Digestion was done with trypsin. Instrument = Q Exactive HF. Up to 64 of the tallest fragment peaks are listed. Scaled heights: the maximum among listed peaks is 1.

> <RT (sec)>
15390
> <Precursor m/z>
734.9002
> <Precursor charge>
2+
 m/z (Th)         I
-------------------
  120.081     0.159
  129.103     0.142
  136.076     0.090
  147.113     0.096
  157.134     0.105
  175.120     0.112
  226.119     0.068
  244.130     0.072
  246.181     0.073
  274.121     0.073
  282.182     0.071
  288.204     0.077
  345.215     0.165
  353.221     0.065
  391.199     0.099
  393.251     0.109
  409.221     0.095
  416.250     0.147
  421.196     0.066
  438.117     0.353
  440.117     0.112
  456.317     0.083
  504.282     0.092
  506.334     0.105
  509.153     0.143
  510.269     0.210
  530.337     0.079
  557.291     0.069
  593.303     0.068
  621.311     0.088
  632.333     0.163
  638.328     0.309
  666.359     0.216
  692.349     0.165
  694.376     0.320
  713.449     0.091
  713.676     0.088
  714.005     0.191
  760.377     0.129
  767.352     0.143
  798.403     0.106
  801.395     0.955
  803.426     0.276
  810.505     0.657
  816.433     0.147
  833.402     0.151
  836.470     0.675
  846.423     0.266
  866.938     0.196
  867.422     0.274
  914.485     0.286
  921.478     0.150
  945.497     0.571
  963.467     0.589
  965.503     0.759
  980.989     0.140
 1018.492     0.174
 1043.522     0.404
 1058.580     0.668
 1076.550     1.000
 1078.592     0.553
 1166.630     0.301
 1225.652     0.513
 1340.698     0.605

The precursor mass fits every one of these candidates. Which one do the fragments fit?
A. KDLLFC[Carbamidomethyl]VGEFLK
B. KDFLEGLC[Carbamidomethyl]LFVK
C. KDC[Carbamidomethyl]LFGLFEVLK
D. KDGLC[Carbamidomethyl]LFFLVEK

Answer: B, KDFLEGLC[Carbamidomethyl]LFVK. Per candidate, the matched b and y ions number 4 for A, 16 for B, 4 for C and 4 for D.

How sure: 0.99
Matched peaks:
b9: 1076.550
y8: 965.503
y7: 836.470
y11: 1340.698
b8: 963.467
y9: 1078.592
y10: 1225.652
b7: 803.426
y5: 666.359
immonium F: 120.081
y1-H2O: 129.103
y3: 393.251
y4: 506.334
b3: 391.199
y1: 147.113
b4: 504.282
y2: 246.181
b2: 244.130
b2-H2O: 226.119